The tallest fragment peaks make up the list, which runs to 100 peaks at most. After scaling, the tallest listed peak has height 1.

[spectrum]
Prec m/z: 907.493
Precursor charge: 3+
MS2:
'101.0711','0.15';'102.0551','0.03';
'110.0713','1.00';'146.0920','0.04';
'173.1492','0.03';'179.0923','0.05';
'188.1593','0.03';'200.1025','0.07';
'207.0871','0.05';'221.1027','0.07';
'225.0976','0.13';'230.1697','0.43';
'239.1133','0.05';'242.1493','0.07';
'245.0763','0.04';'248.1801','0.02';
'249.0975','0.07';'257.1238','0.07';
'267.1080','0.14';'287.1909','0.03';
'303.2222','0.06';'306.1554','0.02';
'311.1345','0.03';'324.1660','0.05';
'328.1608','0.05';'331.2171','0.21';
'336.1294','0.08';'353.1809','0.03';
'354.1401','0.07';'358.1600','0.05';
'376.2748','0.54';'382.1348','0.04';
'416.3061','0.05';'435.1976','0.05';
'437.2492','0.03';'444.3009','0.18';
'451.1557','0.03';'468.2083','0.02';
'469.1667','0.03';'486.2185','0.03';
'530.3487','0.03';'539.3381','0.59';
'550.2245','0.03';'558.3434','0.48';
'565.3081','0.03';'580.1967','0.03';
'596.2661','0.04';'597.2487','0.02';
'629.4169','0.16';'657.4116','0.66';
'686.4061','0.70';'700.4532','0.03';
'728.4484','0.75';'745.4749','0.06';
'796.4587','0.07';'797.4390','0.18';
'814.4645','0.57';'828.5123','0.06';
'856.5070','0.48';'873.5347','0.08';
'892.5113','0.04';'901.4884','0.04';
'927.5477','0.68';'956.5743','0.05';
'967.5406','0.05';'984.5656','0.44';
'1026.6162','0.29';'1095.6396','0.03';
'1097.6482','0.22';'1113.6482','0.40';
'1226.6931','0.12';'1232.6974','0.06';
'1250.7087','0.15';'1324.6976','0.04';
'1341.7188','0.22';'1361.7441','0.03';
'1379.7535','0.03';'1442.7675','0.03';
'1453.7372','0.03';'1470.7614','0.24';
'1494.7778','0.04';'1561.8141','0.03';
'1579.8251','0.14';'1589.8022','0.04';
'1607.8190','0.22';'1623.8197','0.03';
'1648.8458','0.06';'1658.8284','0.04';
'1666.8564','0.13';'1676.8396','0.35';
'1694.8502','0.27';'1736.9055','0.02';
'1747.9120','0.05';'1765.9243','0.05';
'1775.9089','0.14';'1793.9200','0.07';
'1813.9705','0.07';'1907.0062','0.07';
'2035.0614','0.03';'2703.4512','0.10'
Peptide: [TMT6plex]-TINVAQQLEDEHSVLQFYK[TMT6plex] 0.99
Formula: C117[13C]8H196N28[15N]2O37; Monoisotopic mass: 2719.4587 Da; Bonds covered: 18 of 18; Measured neutral mass: 2719.457 Da
Annotated peaks:
- imm(Q), 101.07
- imm(E), 102.06
- imm(H), 110.07
- int(AQ), 200.10
- int(HS-H2O), 207.09
- int(HS), 225.10
- cleaved tag, 230.17
- int(EH-CO), 239.11
- int(QL), 242.15
- int(ED), 245.08
- int(EH-H2O), 249.10
- int(QQ), 257.12
- int(EH), 267.11
- a1, 303.22
- int(HSV-H2O), 306.16
- int(HSV), 324.17
- int(AQQ), 328.16
- b1, 331.22
- int(EHS-H2O), 336.13
- int(EHS), 354.14
- int(LED), 358.16
- y1, 376.27
- int(DEH), 382.13
- a2, 416.31
- int(HSVL), 437.25
- b2, 444.30
- int(DEHS), 469.17
- int(QLED), 486.22
- a3, 530.35
- y2, 539.34
- b3, 558.34
- a4, 629.42
- b4, 657.41
- y3, 686.41
- a5, 700.45
- b5, 728.45
- y4-H2O, 796.46
- y4-NH3, 797.44
- y4, 814.46
- a6, 828.51
- b6, 856.51
- precursor-H2O 3+, 901.49
- y5, 927.55
- a7, 956.57
- b7-NH3, 967.54
- b7, 984.57
- y6, 1026.62
- y7-H2O, 1095.64
- b8, 1097.65
- y7, 1113.65
- b9, 1226.69
- y8-H2O, 1232.70
- y8, 1250.71
- b10-NH3, 1324.70
- b10, 1341.72
- y9-H2O, 1361.74
- y9, 1379.75
- a11, 1442.77
- b11-NH3, 1453.74
- b11, 1470.76
- y10, 1494.78
- a12, 1579.83
- b12-H2O, 1589.80
- b12, 1607.82
- y11, 1623.82
- a13, 1666.86
- b13-H2O, 1676.84
- b13, 1694.85
- y12, 1736.91
- a14, 1765.92
- b14-H2O, 1775.91
- b14, 1793.92
- b15, 1907.01
- b16, 2035.06

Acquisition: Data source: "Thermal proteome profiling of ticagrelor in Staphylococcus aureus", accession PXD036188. Source organism: Staphylococcus aureus. The sample: tmt mix: ticagrelor doses and temperatures (2D thermal proteome profiling). Proteolysis: trypsin. The mass spectrometer used for acquisition was Q Exactive.